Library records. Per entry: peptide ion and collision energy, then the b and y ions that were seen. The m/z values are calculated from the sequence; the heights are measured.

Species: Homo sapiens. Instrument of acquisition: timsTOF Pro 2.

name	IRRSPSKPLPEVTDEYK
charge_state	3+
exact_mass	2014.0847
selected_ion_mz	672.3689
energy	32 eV
m/z,Intensität,Zuordnung
310.176,0.63,y2
413.256,0.96,b7²⁺
439.219,0.40,y3
490.732,0.80,y8²⁺
518.325,0.79,b9²⁺
554.246,0.57,y4
595.801,0.71,y10²⁺
631.372,0.85,b11²⁺
659.848,0.67,y11²⁺
680.907,0.66,b12²⁺
731.430,0.63,b13²⁺
788.944,1.00,b14²⁺
853.465,0.38,b15²⁺
934.997,0.78,b16²⁺
980.457,0.40,y8
1190.594,0.36,y10
END

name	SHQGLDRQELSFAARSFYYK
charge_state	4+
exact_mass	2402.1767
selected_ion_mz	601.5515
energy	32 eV
m/z,Intensität,Zuordnung
225.098,0.45,b2
353.157,0.51,b3
473.239,0.56,y3
503.261,0.75,y8²⁺
523.262,0.38,b5
526.249,1.00,b9²⁺
620.311,0.71,y10²⁺
626.307,0.64,b11²⁺
676.854,0.94,y11²⁺
707.340,0.32,y5
965.980,0.53,b17²⁺
1005.515,0.74,y8
1026.021,0.76,y17²⁺
1047.511,0.54,b18²⁺
1158.580,0.51,y19²⁺
END

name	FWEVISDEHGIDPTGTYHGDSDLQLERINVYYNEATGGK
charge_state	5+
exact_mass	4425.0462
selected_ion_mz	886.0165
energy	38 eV
m/z,Intensität,Zuordnung
334.155,0.53,b2
362.203,0.34,y4
463.198,1.00,b3
562.266,0.77,b4
562.283,0.10,y6
572.259,0.28,b9²⁺
600.770,0.39,b10²⁺
657.312,0.15,b11²⁺
675.350,0.21,b5
676.326,0.18,y7
714.825,0.43,b12²⁺
742.878,0.40,y13²⁺
762.382,0.43,b6
839.389,0.18,y8
863.942,0.29,y15²⁺
877.409,0.51,b7
984.513,0.42,y17²⁺
1002.453,0.22,y9
1071.482,0.52,b19²⁺
1085.542,0.28,y19²⁺
1101.521,0.27,y10
1171.567,0.34,y21²⁺
1215.564,0.27,y11
1400.662,0.32,y25²⁺
END

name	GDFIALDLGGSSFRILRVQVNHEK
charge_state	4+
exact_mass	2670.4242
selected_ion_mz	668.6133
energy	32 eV
m/z,Intensität,Zuordnung
276.155,0.35,y2
320.124,0.57,b3
433.208,0.82,b4
504.245,0.33,b5
626.326,1.00,y5
813.465,0.83,y13²⁺
885.492,0.66,y15²⁺
959.483,0.28,b10
959.531,0.06,b18²⁺
1028.058,0.50,y18²⁺
1046.515,0.54,b11
1084.600,0.74,y19²⁺
1133.547,0.34,b12
1263.167,0.06,b23²⁺
END

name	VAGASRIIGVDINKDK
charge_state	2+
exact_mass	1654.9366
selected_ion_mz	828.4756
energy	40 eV
m/z,Intensität,Zuordnung
262.140,0.73,y2
390.235,0.43,y3
504.278,0.81,y4
542.305,0.86,b6
617.362,0.83,y5
732.389,0.64,y6
768.473,0.99,b8
825.494,0.63,b9
831.457,0.57,y7
888.479,0.50,y8
924.562,0.96,b10
1001.563,1.00,y9
1039.589,0.79,b11
1152.674,0.81,b12
1394.811,0.63,b14
END

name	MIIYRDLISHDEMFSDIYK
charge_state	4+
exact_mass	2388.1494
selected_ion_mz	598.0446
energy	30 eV
m/z,Intensität,Zuordnung
310.176,1.00,y2
423.260,0.69,y3
538.287,0.71,y4
625.319,0.60,y5
642.782,0.92,y10²⁺
677.380,0.68,b5
679.350,0.55,b11²⁺
686.298,0.75,y11²⁺
743.872,0.82,b12²⁺
772.388,0.49,y6
856.895,0.61,y14²⁺
903.428,0.53,y7
983.956,0.26,b16²⁺
1032.471,0.21,y8
1147.498,0.21,y9
END

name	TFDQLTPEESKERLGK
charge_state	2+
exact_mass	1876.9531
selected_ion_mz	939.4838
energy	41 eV
m/z,Intensität,Zuordnung
492.209,0.85,b4
602.362,0.95,y5
605.293,0.85,b5
706.341,0.40,b6
730.457,0.45,y6
817.489,0.40,y7
1172.627,1.00,y10
1273.675,0.50,y11
1276.606,0.09,b11
END

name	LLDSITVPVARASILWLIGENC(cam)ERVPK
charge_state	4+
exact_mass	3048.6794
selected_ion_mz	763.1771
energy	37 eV
m/z,Intensität,Zuordnung
227.175,1.00,b2
244.166,0.76,y2
342.202,0.63,b3
429.234,0.71,b4
499.335,0.81,y4
643.366,0.45,b6
742.435,0.55,b7
750.885,0.51,y12²⁺
902.451,0.66,y7
1031.494,0.45,y8
1074.625,0.18,b20²⁺
1088.515,0.41,y9
1154.633,0.59,y20²⁺
1201.599,0.16,y10
1204.168,0.47,y21²⁺
1254.691,0.43,y22²⁺
1314.683,0.07,y11
1323.763,0.35,b13
1436.847,0.32,b14
END

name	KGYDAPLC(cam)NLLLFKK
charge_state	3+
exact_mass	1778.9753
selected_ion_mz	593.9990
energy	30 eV
m/z,Intensität,Zuordnung
275.208,0.46,y2
316.656,0.98,b6²⁺
422.276,0.54,y3
453.213,0.78,b8²⁺
464.214,0.42,b4
510.234,0.69,b9²⁺
518.305,0.88,y8²⁺
535.251,0.92,b5
535.360,0.51,y4
566.776,0.57,b10²⁺
623.373,0.86,y10²⁺
648.444,0.41,y5
658.892,0.80,y11²⁺
679.860,0.52,b12²⁺
745.388,1.00,b7
761.528,0.51,y6
826.447,1.00,y14²⁺
875.571,0.35,y7
905.419,0.61,b8
1019.461,0.52,b9
1035.602,0.33,y8
1132.546,0.29,b10
1148.686,0.43,y9
1245.630,0.43,b11
1431.803,0.35,y12
END